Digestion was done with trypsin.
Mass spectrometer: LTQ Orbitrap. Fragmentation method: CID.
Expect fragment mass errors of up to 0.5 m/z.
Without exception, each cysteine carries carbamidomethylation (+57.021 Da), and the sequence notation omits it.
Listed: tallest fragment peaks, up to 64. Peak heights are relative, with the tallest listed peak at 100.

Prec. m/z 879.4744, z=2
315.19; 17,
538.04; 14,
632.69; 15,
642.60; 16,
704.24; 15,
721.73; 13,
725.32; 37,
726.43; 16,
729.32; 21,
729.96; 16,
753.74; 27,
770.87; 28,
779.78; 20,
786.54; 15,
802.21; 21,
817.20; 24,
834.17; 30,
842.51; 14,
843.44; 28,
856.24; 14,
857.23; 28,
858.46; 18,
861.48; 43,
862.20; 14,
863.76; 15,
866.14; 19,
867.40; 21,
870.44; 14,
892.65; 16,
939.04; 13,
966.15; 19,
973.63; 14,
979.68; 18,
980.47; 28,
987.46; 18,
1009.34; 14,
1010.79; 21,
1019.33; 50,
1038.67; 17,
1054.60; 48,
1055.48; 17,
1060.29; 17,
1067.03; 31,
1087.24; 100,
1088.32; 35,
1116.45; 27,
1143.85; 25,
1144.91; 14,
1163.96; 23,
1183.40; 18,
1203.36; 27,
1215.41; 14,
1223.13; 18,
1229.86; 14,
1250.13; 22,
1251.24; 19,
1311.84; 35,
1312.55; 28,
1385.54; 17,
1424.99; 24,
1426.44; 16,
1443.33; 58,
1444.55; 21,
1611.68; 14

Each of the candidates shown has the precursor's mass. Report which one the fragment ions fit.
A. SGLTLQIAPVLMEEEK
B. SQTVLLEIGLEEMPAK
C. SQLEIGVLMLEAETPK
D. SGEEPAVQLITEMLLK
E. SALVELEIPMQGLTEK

Result: B, SQTVLLEIGLEEMPAK.

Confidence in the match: 99%
Peak assignments: y3 (315.19) | y6 (704.24) | y7 (817.20) | y8-NH3 (857.23) | b8-NH3 (867.40) | precursor-H2O^2 (870.44) | y9 (987.46) | b10 (1054.60) | b10+i (1055.48) | y10 (1116.45) | b11 (1183.40) | b12 (1312.55) | b13 (1443.33) | b15 (1611.68)